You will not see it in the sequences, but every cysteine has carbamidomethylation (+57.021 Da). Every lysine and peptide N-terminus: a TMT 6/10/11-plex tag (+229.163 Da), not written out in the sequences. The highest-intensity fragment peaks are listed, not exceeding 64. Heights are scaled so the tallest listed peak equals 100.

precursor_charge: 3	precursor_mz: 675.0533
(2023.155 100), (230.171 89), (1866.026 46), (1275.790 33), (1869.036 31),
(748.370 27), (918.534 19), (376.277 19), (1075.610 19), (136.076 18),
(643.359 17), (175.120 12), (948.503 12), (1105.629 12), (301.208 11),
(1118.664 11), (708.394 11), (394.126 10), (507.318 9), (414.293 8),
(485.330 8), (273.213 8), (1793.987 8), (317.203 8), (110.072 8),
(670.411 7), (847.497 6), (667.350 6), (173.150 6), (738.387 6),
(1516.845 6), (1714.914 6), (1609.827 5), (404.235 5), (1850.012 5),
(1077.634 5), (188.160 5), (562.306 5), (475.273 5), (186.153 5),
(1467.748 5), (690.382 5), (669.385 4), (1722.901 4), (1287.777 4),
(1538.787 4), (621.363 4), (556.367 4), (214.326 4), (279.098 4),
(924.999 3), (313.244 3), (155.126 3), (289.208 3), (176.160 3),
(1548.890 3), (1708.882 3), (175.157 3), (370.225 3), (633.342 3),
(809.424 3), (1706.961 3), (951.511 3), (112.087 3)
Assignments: cleaved tag at 230.171; a1 at 289.208; b1 at 317.203; y1 at 376.277; b2 at 404.235; b3 at 475.273; y2 at 507.318; b4 at 562.306; y3 at 621.363; b5 at 633.342; precursor-NH3^3+ at 669.385; y4-H2O at 690.382; y4 at 708.394; b6 at 748.370; y6 at 918.534; a7 at 1077.634; b7 at 1105.629; y7 at 1275.790; b11 at 1516.845; y10 at 1548.890; y12 at 1706.961; precursor at 2023.155
Possible identities: {"SSASADKPLSNMK": "99%"}
Formula: C78[13C]12H154N19[15N]3O27S; Theoretical neutral mass: 2022.1388 Da; Protein match: Poly [ADP-ribose] polymerase 1 (PARP1, P09874); Termini: one end was not made by the enzyme; Stretches of unproven order: P8-L9

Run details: The biological source of the sample is Homo sapiens. Conditions of this sample: strain: iPSC line with NKX2-1 GFP and SFTPC tdTomato reporters; material: iPSC-derived alveolar epithelial type 2 cells; genotype: doxycycline-inducible KRAS G12D in AAVS1; extract: whole proteome; tmt mix: doxycycline vs vehicle. Protease for the digest: trypsin. Mass spectrometer used: Q Exactive HF-X. Multiply charged fragments may be listed at their singly charged m/z, since the data were charge-deconvoluted.